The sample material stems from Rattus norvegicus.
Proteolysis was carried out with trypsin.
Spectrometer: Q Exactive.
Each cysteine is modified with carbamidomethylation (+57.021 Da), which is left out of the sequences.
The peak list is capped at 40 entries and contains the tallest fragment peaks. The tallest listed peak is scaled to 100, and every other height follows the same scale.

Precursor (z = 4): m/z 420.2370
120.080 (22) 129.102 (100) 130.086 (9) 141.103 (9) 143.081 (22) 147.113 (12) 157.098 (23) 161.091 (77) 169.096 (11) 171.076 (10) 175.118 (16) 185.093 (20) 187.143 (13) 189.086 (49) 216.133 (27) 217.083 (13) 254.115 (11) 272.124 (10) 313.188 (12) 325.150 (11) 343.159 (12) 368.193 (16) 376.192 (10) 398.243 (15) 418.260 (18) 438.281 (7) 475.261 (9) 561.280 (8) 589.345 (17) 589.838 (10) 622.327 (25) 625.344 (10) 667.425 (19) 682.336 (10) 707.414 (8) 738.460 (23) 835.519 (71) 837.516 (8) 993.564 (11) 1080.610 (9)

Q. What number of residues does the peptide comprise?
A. The peptide has 17 residues.

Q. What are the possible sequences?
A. TSPSKPSSAPALRPGPK
Estimated confidence: secure

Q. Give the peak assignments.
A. y1-H2O = 129.102, a2 = 161.091, y8 = 835.519, b2 = 189.086, internal SK = 216.133, internal SP-CO = 157.098, y7 = 738.460, internal SP = 185.093, y6 = 667.425, y8++ = 418.260, y12++ = 589.345, y4 = 398.243, internal PSK = 313.188, internal PSSA = 343.159, y1 = 147.113, internal SPS-H2O = 254.115, internal AP = 169.096, b2-H2O = 171.076, internal SPS = 272.124, internal AP-CO = 141.103, y1-NH3 = 130.086, y11 = 1080.610, internal PALR = 438.281